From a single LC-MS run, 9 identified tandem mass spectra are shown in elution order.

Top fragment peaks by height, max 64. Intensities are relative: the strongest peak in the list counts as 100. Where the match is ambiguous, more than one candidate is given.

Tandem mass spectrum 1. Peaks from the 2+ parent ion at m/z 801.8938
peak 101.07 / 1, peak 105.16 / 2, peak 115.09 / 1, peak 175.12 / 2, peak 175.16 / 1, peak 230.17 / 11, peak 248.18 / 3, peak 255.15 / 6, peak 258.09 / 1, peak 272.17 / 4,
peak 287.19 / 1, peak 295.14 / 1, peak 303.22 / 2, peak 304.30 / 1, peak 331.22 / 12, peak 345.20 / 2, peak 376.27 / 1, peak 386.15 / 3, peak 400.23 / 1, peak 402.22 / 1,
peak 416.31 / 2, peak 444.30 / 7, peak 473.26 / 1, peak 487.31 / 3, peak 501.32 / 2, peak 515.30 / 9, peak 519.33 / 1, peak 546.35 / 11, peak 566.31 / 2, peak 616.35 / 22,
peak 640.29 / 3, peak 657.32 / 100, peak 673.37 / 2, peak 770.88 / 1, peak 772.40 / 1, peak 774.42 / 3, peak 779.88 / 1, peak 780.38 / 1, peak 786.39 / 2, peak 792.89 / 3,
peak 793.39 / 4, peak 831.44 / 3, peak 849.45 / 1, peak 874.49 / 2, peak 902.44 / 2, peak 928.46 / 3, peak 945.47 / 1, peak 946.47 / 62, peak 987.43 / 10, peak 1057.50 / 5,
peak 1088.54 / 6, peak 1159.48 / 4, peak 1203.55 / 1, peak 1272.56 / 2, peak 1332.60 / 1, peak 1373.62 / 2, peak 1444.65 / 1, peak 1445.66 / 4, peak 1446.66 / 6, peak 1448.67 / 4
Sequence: [+229.1629]-TIGDGTGDPC[+57.0215]QPR
Reliability: very strong
Lower-ranked matches: nothing close
Ion assignments: [(101.07, "immonium Q"), (175.12, "y1"), (230.17, "tag ion"), (255.15, "y2-NH3"), (258.09, "int(PC[+57.0215])"), (272.17, "y2"), (303.22, "a1"), (331.22, "b1"), (386.15, "int(PC[+57.0215]Q)"), (400.23, "y3"), (416.31, "a2"), (444.30, "b2"), (501.32, "b3"), (616.35, "b4"), (640.29, "y5-NH3"), (657.32, "y5"), (673.37, "b5"), (774.42, "b6"), (792.89, "precursor-H2O^2+"), (793.39, "precursor-NH3^2+"), (831.44, "b7"), (928.46, "b8-H2O"), (946.47, "b8"), (987.43, "y9"), (1159.48, "y11"), (1203.55, "b10"), (1272.56, "y12")]

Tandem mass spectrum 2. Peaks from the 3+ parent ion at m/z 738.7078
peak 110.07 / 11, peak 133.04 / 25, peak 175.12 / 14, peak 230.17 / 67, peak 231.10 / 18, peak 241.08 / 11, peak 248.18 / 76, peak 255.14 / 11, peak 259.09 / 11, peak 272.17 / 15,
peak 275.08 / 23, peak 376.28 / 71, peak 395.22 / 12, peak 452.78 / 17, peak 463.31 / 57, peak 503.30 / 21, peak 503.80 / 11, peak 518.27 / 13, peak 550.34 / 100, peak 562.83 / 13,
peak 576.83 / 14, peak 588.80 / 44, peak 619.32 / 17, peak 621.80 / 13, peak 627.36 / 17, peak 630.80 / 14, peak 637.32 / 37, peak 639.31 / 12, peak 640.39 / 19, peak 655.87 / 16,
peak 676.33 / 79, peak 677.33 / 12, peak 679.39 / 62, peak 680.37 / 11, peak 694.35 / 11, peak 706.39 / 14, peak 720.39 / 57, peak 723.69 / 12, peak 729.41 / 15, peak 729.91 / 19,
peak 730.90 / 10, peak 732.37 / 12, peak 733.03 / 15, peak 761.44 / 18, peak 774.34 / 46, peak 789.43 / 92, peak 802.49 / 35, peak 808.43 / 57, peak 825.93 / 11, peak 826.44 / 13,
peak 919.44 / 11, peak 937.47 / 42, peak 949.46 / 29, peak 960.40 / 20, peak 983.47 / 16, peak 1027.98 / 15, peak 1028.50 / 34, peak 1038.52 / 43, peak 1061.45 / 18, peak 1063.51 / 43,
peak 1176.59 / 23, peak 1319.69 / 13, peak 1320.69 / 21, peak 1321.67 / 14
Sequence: [+229.1629]-SNSTGIC[+57.0215]NLTEEESSK[+229.1629]
Reliability: very strong
Lower-ranked matches: nothing close
Ion assignments: [(133.04, "immonium C(cam)"), (230.17, "tag ion"), (376.28, "y1"), (463.31, "y2"), (550.34, "y3"), (619.32, "b4"), (679.39, "y4"), (733.03, "precursor-NH3^3+"), (761.44, "a6"), (789.43, "b6"), (808.43, "y5"), (937.47, "y6"), (949.46, "b7"), (1038.52, "y7"), (1063.51, "b8"), (1176.59, "b9")]

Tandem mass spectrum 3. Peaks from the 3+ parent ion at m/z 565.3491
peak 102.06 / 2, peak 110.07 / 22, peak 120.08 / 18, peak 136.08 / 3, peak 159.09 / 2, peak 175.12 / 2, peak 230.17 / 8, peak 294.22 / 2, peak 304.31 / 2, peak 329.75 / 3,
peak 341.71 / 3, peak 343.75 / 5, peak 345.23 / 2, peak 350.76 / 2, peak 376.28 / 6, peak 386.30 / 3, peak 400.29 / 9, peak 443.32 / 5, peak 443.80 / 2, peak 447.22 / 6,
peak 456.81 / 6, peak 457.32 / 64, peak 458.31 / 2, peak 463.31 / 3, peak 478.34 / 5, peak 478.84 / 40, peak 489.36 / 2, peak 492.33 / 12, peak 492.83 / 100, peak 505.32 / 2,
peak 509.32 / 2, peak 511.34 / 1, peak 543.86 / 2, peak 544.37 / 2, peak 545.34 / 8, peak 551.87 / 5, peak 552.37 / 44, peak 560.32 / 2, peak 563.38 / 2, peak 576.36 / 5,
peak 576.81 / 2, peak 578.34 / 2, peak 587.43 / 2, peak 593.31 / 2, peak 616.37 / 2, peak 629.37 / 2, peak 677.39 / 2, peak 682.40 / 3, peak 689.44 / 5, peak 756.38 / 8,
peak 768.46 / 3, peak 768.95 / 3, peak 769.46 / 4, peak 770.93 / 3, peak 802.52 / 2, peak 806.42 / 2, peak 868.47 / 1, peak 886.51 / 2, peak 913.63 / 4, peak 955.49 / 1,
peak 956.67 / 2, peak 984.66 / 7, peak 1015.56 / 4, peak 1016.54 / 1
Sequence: [+229.1629]-K[+229.1629]IWMVDSK[+229.1629]
Reliability: strong
Lower-ranked matches: nothing close
Ion assignments: [(159.09, "immonium W"), (230.17, "tag ion"), (294.22, "b1^2+"), (350.76, "b2^2+"), (376.28, "y1"), (443.80, "b3^2+"), (463.31, "y2"), (509.32, "b4^2+"), (560.32, "y3-H2O"), (578.34, "y3"), (587.43, "b1"), (616.37, "b6^2+"), (677.39, "y4")]

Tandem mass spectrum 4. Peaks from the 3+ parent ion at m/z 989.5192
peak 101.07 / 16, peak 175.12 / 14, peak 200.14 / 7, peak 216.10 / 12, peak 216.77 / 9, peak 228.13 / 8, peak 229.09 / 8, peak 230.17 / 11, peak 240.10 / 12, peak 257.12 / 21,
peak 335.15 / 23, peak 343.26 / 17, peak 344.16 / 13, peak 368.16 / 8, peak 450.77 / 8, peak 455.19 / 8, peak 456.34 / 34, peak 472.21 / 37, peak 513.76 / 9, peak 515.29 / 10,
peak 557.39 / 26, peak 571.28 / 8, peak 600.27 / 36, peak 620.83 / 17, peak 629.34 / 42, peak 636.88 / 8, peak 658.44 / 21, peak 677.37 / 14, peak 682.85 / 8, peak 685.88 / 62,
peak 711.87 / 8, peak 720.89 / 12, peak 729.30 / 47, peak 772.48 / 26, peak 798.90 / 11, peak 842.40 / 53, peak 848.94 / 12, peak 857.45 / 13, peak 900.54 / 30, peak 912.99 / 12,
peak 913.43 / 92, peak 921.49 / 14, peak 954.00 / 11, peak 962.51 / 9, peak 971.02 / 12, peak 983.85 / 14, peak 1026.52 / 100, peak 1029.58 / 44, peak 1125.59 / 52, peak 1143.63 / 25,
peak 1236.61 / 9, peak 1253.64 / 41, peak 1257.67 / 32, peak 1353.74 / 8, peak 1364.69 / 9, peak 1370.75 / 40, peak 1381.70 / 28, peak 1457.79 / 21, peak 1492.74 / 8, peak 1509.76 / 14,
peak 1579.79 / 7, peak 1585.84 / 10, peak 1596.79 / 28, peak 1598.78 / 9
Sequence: [+229.1629]-LITTNQENNLSQQQVLALEQHC[+57.0215]R
Reliability: very strong
Lower-ranked matches: nothing close
Ion assignments: [(101.07, "immonium Q"), (175.12, "y1"), (200.14, "int(NL-CO)"), (216.10, "int(TN)"), (228.13, "int(NL)"), (229.09, "int(NN)"), (230.17, "tag ion"), (257.12, "int(QQ)"), (335.15, "y2"), (343.26, "b1"), (344.16, "int(TNQ)"), (455.19, "y3-NH3"), (456.34, "b2"), (472.21, "y3"), (513.76, "y8^2+"), (557.39, "b3"), (600.27, "y4"), (658.44, "b4"), (682.85, "y11-NH3^2+"), (729.30, "y5"), (772.48, "b5"), (798.90, "y13^2+"), (842.40, "y6"), (900.54, "b6"), (913.43, "y7"), (983.85, "precursor-NH3^3+"), (1026.52, "y8"), (1029.58, "b7"), (1125.59, "y9"), (1143.63, "b8"), (1236.61, "y10-NH3"), (1253.64, "y10"), (1257.67, "b9"), (1353.74, "b10-NH3"), (1370.75, "b10"), (1381.70, "y11"), (1457.79, "b11"), (1492.74, "y12-NH3"), (1509.76, "y12"), (1585.84, "b12"), (1596.79, "y13")]

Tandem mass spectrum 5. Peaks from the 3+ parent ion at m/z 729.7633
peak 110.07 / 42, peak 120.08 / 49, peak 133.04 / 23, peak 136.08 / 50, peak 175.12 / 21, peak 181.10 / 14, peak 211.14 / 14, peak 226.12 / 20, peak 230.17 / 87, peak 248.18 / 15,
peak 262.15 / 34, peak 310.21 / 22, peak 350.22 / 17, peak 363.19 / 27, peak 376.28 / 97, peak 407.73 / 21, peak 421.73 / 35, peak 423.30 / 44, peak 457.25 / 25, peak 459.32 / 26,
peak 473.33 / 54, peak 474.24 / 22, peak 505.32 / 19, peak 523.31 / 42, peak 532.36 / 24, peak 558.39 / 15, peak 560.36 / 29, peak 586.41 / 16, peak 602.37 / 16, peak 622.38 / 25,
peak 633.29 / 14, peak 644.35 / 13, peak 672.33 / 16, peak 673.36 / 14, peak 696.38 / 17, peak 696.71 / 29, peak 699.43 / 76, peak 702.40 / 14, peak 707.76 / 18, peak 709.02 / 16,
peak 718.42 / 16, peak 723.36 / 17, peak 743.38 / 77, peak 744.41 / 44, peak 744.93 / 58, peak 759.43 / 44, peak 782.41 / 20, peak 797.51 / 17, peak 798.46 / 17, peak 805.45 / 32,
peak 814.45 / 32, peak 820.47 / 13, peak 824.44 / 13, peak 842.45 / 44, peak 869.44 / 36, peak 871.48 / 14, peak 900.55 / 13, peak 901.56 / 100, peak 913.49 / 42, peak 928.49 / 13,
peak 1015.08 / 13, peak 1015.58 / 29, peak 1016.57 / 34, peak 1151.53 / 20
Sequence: [+229.1629]-GDEILAATMK[+229.1629]PPEK[+229.1629]
Reliability: strong
Lower-ranked matches: nothing close
Ion assignments: [(230.17, "tag ion"), (350.22, "y4^2+"), (376.28, "y1"), (505.32, "y2"), (602.37, "y3"), (644.35, "b4"), (699.43, "y4"), (744.93, "b10^2+")]
Further peaks fit a co-eluting peptide: [+229.1629]-EDPTAVAC[+57.0215]TFSC[+57.0215]VM[+15.9949]K[+229.1629] (3+, m/z 730.70): b2 474.24, y2 523.31, y3 622.38, b5 743.38, y4 782.41, b6 842.45, y5 869.44, b7 913.49

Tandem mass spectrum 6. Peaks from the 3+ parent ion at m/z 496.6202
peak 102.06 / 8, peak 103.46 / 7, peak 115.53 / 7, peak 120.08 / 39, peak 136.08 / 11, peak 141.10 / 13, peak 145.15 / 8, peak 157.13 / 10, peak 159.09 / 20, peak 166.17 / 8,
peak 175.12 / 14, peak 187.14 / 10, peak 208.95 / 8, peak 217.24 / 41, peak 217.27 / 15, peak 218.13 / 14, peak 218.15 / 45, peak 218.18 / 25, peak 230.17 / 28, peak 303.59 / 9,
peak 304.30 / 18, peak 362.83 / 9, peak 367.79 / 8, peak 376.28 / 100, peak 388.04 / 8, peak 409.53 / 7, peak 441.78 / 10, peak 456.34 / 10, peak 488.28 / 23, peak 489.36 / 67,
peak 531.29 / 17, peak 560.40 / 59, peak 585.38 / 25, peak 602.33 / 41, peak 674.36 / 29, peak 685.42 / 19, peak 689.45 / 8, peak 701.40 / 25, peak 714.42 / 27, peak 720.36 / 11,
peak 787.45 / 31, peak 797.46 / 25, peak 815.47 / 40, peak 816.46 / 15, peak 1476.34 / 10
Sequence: [+229.1629]-ATEAVLWEALR
Reliability: very strong
Lower-ranked matches: nothing close
Ion assignments: [(102.06, "immonium E"), (159.09, "immonium W"), (175.12, "y1"), (230.17, "tag ion"), (488.28, "y4"), (531.29, "b3"), (602.33, "b4"), (674.36, "y5"), (701.40, "b5"), (787.45, "y6")]
Further peaks fit a co-eluting peptide: [+229.1629]-IIEETLALK[+229.1629] (3+, m/z 496.65): y1 376.28, b2 456.34, y2 489.36, y3 560.40, b3 585.38, b4 714.42, b5 815.47

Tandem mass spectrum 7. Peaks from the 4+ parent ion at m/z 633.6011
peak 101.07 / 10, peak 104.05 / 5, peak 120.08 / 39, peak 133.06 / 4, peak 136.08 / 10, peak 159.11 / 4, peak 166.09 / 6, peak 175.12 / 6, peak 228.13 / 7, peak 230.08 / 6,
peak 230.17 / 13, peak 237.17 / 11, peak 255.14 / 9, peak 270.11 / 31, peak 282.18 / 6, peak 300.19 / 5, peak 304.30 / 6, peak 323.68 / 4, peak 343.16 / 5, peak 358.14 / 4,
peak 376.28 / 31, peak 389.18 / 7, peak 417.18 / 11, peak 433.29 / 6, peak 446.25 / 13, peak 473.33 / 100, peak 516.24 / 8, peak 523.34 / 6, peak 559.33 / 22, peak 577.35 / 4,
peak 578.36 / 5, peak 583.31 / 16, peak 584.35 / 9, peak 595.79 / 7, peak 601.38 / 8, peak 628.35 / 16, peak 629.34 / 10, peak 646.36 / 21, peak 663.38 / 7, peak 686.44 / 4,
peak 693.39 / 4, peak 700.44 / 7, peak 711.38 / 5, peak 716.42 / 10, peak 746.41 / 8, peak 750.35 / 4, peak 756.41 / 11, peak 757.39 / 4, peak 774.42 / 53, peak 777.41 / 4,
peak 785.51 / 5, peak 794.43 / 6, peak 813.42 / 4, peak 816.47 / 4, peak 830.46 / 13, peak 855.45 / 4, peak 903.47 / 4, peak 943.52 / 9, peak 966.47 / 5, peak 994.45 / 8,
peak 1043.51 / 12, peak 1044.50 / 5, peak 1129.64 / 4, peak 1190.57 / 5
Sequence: [+229.1629]-ESLSQPGDFVLSVLNDQPK[+229.1629]
Reliability: very strong
Lower-ranked matches: nothing close
Ion assignments: [(101.07, "immonium Q"), (120.08, "immonium F"), (228.13, "int(LN)"), (230.08, "int(ND)"), (230.17, "tag ion"), (237.17, "y2^2+"), (270.11, "int(PGD)"), (343.16, "int(LND)"), (358.14, "int(NDQ)"), (376.28, "y1"), (417.18, "int(PGDF)"), (446.25, "b2"), (473.33, "y2"), (516.24, "int(PGDFV)"), (559.33, "b3"), (584.35, "y3-NH3"), (628.35, "b4-H2O"), (629.34, "precursor-NH3^4+"), (646.36, "b4"), (716.42, "y4"), (756.41, "b5-H2O"), (757.39, "b5-NH3"), (774.42, "b5"), (813.42, "y5-NH3"), (830.46, "y5"), (943.52, "y15^2+"), (1043.51, "b8"), (1129.64, "y8")]

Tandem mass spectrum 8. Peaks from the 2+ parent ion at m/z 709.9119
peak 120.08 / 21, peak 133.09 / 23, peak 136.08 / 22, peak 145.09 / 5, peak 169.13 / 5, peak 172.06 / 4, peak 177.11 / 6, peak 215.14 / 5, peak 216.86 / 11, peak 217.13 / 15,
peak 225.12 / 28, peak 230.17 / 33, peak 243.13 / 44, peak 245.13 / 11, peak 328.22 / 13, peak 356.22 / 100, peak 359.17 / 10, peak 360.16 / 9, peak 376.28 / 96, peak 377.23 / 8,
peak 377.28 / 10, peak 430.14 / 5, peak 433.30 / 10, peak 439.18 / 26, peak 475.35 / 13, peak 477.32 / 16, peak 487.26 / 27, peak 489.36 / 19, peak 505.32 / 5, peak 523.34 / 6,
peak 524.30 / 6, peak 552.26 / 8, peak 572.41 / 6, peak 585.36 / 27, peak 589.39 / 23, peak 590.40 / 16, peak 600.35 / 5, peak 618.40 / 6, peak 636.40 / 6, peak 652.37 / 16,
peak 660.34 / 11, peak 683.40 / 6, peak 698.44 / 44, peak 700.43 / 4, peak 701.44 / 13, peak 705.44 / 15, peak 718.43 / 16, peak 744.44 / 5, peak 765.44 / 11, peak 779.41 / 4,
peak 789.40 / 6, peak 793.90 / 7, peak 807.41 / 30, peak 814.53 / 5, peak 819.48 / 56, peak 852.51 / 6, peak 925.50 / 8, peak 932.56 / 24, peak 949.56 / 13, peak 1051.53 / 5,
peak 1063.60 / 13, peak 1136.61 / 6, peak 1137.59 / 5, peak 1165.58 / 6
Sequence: [+42.0106]-SLLMITENVK[+229.1629]
Reliability: very strong
Lower-ranked matches: nothing close
Ion assignments: [(215.14, "a2"), (225.12, "b2-H2O"), (230.17, "tag ion"), (243.13, "b2"), (328.22, "a3"), (356.22, "b3"), (376.28, "y1"), (475.35, "y2"), (487.26, "b4"), (589.39, "y3"), (718.43, "y4"), (819.48, "y5"), (932.56, "y6"), (1063.60, "y7")]

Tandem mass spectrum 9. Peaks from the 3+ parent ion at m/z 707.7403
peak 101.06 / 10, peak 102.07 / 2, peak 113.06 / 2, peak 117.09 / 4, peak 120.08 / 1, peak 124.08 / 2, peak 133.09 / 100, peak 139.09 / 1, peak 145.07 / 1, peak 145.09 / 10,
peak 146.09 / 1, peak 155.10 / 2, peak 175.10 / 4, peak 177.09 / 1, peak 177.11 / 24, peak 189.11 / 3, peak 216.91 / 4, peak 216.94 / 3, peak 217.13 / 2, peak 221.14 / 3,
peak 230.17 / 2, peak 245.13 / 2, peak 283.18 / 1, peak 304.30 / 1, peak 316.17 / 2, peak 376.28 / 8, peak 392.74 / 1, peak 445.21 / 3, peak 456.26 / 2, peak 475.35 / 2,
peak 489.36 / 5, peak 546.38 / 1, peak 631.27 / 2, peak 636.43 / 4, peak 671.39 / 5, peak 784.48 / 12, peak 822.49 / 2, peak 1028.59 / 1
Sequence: [+229.1629]-AAEGLLPFAEADAFLK[+229.1629]
Reliability: strong
Lower-ranked matches: nothing close
Ion assignments: [(120.08, "immonium F"), (230.17, "tag ion"), (376.28, "y1"), (489.36, "y2"), (636.43, "y3"), (671.39, "b5"), (784.48, "b6"), (822.49, "y5"), (1028.59, "b8")]

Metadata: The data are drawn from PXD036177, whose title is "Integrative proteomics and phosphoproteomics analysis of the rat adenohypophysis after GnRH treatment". Organism: Rattus norvegicus. Sample conditions: material: adenohypophysis; multiplexed conditions: negative control and GnRH (gonadorelin) treated. Protein cleavage by trypsin. Recorded with HCD fragmentation (instrument: Q Exactive HF).